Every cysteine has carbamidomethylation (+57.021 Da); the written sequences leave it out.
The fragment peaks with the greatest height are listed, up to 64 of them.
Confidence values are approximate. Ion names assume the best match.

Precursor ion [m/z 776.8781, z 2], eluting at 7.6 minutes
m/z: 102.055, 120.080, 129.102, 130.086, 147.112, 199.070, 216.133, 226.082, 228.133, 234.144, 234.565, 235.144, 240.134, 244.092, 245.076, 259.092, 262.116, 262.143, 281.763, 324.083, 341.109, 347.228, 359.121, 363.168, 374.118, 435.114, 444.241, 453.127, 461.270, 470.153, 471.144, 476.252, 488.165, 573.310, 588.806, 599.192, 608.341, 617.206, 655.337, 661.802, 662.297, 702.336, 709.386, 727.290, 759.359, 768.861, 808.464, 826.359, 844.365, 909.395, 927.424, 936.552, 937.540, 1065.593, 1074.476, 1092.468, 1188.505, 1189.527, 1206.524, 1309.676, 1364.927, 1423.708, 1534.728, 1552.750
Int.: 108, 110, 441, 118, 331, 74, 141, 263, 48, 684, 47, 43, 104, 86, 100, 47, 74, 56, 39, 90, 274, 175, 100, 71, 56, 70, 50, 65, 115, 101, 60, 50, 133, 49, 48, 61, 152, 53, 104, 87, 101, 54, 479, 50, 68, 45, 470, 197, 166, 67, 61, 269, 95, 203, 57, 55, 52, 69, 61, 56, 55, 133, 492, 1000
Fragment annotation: a1 at 102.055 | imm. F at 120.080 | y1-18 at 129.102 | y1-17 at 130.086 | y1 at 147.112 | y2-18 at 216.133 | b2-18 at 226.082 | internal-NL at 228.133 | y2 at 234.144 | b2 at 244.092 | internal-DE at 245.076 | internal-EE at 259.092 | b3-18 at 341.109 | y3 at 347.228 | b3 at 359.121 | internal-TFN at 363.168 | internal-DEE at 374.118 | y4-17 at 444.241 | y4 at 461.270 | b4-18 at 470.153 | b4-17 at 471.144 | internal-TFNL at 476.252 | b4 at 488.165 | y10-18^2 at 588.806 | b5-18 at 599.192 | y5 at 608.341 | b5 at 617.206 | y11^2 at 655.337 | y6 at 709.386 | b6-18 at 727.290 | y7 at 808.464 | b7-18 at 826.359 | b7 at 844.365 | y8 at 936.552 | y9 at 1065.593 | b9-18 at 1074.476 | b9 at 1092.468 | b10-18 at 1188.505 | b10 at 1206.524 | y11 at 1309.676 | y12 at 1423.708 | parent at 1552.750
Candidate: ENDEEKVTFNLSK
Posterior probability: 0.99
Modified residues: none | Explained intensity: 79% | Bond coverage: 12 of 12 | Neutral mass: 1551.742 Da | Order not fixed by the main ion series: none

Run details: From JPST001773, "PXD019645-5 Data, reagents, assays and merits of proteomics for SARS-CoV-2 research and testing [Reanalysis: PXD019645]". Deep-scale proteomes of cell line models used in SARS-CoV-2 research (Calu-3, Caco-2, ACE2-transfected A549, Vero E6) and proteome changes upon viral infection of Vero E6 cells, reanalysed here. Cell lysate digested and fractionated offline (about 48 fractions); fractions analysed by LC-MS/MS on an Orbitrap Fusion Lumos, processed with MaxQuant. Digestion enzyme: trypsin. Source instrument: Orbitrap Fusion Lumos.